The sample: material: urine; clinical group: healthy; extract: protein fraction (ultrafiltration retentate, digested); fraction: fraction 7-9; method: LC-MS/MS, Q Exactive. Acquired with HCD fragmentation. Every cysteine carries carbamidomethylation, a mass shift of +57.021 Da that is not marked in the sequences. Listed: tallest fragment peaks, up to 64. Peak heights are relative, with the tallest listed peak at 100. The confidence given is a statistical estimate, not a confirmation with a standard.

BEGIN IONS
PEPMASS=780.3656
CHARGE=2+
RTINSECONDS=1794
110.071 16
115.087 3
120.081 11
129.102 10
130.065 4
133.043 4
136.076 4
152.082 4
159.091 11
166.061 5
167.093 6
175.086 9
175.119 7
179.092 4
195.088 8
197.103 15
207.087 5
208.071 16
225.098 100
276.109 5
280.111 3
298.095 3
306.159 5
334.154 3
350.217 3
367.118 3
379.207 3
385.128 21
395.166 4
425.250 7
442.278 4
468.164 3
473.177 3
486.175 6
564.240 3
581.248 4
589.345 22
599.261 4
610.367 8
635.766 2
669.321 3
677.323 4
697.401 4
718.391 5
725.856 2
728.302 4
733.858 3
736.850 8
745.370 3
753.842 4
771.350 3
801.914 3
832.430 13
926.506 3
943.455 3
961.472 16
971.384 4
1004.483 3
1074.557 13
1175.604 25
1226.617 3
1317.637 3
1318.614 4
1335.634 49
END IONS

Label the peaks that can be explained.
- 110.071: immonium H
- 120.081: immonium F
- 133.043: immonium C(cam)
- 197.103: a2
- 207.087: b2-H2O
- 225.098: b2
- 298.095: int. HC
- 367.118: b3-H2O
- 379.207: y3
- 385.128: b3
- 468.164: b4-H2O
- 486.175: b4
- 581.248: b5-H2O
- 589.345: y5
- 599.261: b5
- 669.321: b11 2+
- 718.391: y6
- 728.302: b6
- 736.850: y12 2+
- 832.430: y7
- 943.455: y8-H2O
- 961.472: y8
- 971.384: b8
- 1074.557: y9
- 1175.604: y10
- 1318.614: y11-NH3
- 1335.634: y11

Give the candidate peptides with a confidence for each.
SHCTLENEPLRGF (0.99)

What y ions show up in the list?
y3, y5, y6, y7, y8, y9, y10, y11 and y12.